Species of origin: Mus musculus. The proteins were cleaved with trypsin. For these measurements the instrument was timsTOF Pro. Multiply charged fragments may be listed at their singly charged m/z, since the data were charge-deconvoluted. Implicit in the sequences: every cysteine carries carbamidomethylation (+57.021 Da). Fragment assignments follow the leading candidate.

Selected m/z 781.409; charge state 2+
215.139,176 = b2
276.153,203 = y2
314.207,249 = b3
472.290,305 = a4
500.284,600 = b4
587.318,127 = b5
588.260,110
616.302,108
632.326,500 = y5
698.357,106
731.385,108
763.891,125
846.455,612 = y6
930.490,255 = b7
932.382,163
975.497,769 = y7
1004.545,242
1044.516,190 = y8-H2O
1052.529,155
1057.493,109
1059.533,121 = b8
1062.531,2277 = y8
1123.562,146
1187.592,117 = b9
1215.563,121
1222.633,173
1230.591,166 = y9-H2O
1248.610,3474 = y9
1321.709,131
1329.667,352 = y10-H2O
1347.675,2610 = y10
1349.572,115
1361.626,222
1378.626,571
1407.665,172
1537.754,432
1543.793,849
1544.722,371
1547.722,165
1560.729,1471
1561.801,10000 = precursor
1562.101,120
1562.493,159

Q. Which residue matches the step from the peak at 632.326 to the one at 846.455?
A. The gap equals 214.129 and corresponds to lysine (K) with hydroxyisobutyrylation, which has a residue mass of 214.132.

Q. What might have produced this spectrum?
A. TLVWSEK[hydroxyisobutyryl]EQVEK - fairly confident, 90%

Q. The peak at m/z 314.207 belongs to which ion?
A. What appears at m/z 314.207 is b3, namely the first 3 residues (TLV), charge 1+.